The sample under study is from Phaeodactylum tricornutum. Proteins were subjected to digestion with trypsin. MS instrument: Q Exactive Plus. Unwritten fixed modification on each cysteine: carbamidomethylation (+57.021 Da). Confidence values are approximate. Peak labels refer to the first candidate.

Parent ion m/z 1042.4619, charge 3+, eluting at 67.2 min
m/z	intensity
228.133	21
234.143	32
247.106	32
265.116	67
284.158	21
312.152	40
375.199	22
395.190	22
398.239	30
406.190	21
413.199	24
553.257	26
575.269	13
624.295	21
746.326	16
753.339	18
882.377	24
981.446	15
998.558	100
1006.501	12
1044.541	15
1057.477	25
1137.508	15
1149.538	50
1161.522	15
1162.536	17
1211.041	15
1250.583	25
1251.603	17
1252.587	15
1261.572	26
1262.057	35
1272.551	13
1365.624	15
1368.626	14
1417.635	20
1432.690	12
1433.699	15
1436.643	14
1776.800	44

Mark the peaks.
y2 at 234.14 | y4 at 406.19 | y5 at 553.26 | y6 at 624.30 | y7 at 753.34 | y8 at 882.38 | y9 at 981.45 | y11 at 1149.54 | y11 2+ at 575.27 | y12 at 1250.58 | y13 at 1365.62 | y14 at 1436.64 | y17 at 1776.80 | y20 2+ at 1057.48 | y21 2+ at 1137.51 | y22 2+ at 1211.04 | y23 2+ at 1261.57 | y25 2+ at 1368.63 | a2 at 265.12 | PDV internal at 312.15 | PDVT internal at 413.20

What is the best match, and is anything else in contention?
EYPDVTFCTVHPGWADTPAVEEAFGDSK
Match confidence: 99%